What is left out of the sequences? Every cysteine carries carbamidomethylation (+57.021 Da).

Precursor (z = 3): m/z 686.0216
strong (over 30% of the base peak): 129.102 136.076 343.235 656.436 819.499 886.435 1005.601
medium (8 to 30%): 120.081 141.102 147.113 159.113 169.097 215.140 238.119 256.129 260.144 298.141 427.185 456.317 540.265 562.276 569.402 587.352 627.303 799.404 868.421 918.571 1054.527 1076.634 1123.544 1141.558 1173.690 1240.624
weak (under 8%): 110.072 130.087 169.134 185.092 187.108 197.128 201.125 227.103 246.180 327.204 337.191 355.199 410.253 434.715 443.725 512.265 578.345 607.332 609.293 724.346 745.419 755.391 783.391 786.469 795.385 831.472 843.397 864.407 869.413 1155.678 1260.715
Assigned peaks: 147.11 y1 | 786.47 y7 | 607.33 y11++ | 298.14 b5++ | 843.40 b7 | 129.10 y1-H2O | 130.09 y1-NH3 | 120.08 imm F
Ranked matches:
1. KFMMGTFPGCLADQIVLK	60%
2. none of these	40%
Measured neutral mass: 2055.043 Da

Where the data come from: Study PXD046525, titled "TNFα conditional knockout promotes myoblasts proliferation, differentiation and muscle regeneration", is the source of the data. The material is from Mus musculus. The sample: material: primary myoblasts; genotype: floxed control (Tnf flox); time: 2 days differentiation; extract: cytoplasmic protein fraction. Proteolysis was carried out with trypsin. Instrument: Orbitrap Exploris 480, HCD.